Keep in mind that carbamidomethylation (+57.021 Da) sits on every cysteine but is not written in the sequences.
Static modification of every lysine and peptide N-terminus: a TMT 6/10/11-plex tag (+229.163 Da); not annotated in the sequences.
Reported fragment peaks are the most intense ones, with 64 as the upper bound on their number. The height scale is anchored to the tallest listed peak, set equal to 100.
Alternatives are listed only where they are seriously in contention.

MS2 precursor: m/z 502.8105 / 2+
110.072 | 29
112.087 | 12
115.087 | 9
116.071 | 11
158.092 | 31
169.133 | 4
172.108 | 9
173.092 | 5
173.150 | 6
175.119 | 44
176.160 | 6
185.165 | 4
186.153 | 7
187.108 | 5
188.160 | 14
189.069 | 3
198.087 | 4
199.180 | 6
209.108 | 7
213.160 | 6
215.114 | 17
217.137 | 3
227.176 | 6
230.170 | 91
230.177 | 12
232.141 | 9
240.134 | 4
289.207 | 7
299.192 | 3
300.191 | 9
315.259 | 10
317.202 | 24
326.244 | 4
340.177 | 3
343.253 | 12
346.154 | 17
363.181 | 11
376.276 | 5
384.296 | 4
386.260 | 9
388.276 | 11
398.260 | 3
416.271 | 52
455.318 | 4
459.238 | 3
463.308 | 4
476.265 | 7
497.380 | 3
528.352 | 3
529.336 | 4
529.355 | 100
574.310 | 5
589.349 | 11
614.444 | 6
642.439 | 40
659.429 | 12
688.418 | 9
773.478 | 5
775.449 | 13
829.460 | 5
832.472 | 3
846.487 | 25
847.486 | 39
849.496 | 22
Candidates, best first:
- SVLIMGR | 0.99
Modifications: only the fixed ones | Elemental formula: C41[13C]4H82N11[15N]O11S | Calculated mass: 1003.6051 Da | Mass error: +1.3 ppm | Cleavages seen: 6 of 6 | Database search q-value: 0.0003 | Taxon: Homo sapiens
Matched peaks:
imm R-NH3: 112.087
y1-NH3: 158.092
y1: 175.119
VL-CO internal: 185.165
MG internal: 189.069
LI-CO internal: 199.180
VL internal: 213.160
y2-NH3: 215.114
LI internal: 227.176
whole tag: 230.170
y2: 232.141
a1: 289.207
b1: 317.202
VLI internal: 326.244
y3-NH3: 346.154
y3: 363.181
a2: 388.276
b2-H2O: 398.260
b2: 416.271
y4-NH3: 459.238
y4: 476.265
b3: 529.355
y5: 589.349
a4: 614.444
b4: 642.439
y6: 688.418
b5: 773.478

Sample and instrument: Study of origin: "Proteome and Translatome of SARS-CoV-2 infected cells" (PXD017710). The biological material was derived from Homo sapiens. Recorded for this sample: run type: fraction series; material: cells; fraction: 8. Protein digestion was performed with trypsin. MS2 spectra: HCD, acquired on Q Exactive HF.